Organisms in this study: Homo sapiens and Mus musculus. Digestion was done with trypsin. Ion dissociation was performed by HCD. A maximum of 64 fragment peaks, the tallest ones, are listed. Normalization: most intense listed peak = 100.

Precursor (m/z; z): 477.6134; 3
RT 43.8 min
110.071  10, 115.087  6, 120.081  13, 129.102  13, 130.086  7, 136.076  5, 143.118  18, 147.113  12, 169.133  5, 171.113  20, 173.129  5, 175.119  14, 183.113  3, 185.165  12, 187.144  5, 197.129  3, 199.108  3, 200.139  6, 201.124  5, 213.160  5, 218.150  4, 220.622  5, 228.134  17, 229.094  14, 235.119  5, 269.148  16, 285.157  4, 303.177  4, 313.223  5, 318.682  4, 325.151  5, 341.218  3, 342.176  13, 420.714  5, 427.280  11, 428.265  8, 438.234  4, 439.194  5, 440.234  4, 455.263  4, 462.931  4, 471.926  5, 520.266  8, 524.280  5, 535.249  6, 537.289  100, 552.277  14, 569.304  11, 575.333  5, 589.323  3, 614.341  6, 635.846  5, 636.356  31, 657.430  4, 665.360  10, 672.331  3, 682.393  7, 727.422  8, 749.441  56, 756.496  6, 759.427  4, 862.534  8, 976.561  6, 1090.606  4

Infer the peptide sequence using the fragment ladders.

The neutral mass is 1429.818 Da for the 3+ precursor at m/z 477.6134.

y series, C-terminal residue first, counted from water plus a proton (19.018):
y1 175.119: +156.101 = R
y2 303.177: +128.058 = Q
y3 440.234: +137.057 = H
y4 537.289: +97.055 = P
y5 636.356: +99.067 = V
y6 749.441: +113.085 = L/I
y7 862.534: +113.093 = L/I
y8 976.561: +114.027 = N
y9 1090.606: +114.045 = N
What is left from the last y ion to MH+: 340.22 = an unresolved gap

b series (read from the N-terminus; start 1.007, a proton):
b2 171.113: +170.106 = a mass that would fit A + V, or G + L/I
b3 228.134: +57.021 = G
b4 341.218: +113.084 = L/I
b5 455.263: +114.045 = N
b6 569.304: +114.041 = N
b7 682.393: +113.089 = L/I

Sequence with mass gaps: [170.106]GLNNLLVPHQR. Read L as L or I.

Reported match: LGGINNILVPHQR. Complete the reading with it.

170.106 = LG (calculated 170.106)
Peptide mass: 1429.815 Da (calculated).

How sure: 99%
Labelled peaks: {"y4": 537.289, "y6": 749.441, "y5": 636.356, "b2": 171.113, "a2": 143.118, "b3": 228.134, "y4(2+)": 269.148, "y1": 175.119, "NN internal": 229.094, "b6-NH3": 552.277, "INN internal": 342.176, "LV-CO internal": 185.165, "b6": 569.304, "immonium H": 110.071, "b7-NH3": 665.360, "y7": 862.534, "y4-NH3": 520.266, "b7": 682.393, "a3": 200.139, "y8": 976.561, "PH internal": 235.119, "a4": 313.223, "LV internal": 213.160, "y3(2+)": 220.622, "VP-CO internal": 169.133, "b5": 455.263, "b5-NH3": 438.234, "y3": 440.234, "y2": 303.177, "GIN internal": 285.157, "y5(2+)": 318.682, "y9": 1090.606, "VP internal": 197.129, "b4": 341.218}